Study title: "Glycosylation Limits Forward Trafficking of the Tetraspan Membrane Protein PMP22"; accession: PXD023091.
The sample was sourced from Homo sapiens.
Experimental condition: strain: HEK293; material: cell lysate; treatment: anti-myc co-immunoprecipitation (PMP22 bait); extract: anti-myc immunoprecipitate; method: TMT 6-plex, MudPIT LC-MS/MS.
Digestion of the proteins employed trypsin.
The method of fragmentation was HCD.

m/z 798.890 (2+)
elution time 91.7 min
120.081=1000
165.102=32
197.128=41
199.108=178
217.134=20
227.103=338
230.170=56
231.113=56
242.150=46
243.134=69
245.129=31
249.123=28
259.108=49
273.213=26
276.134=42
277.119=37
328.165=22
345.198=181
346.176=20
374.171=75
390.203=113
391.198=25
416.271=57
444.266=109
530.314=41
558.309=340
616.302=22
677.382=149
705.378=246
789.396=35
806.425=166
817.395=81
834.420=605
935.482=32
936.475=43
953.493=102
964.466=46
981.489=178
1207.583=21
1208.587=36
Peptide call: [TMT6plex]-DVNFEFPEFQ[Ammonia-loss]L [50%] / another sequence or form [50%]
Neutral mass: 1595.765 Da
Fragment ions: {"120.081": "imm F", "199.108": "int. PE-CO", "217.134": "int. FP-CO", "227.103": "int. PE", "230.170": "tag ion", "231.113": "int. FQ[Ammonia-loss]-CO", "243.134": "y2", "245.129": "int. FP", "249.123": "int. FE-CO", "259.108": "int. FQ[Ammonia-loss]", "277.119": "int. FE", "345.198": "b1", "374.171": "int. EFP", "390.203": "y3", "416.271": "a2", "444.266": "b2", "530.314": "a3", "558.309": "b3", "616.302": "y5", "677.382": "a4", "705.378": "b4", "806.425": "a5", "817.395": "b5-NH3", "834.420": "b5", "953.493": "a6", "964.466": "b6-NH3", "981.489": "b6", "1207.583": "b8"}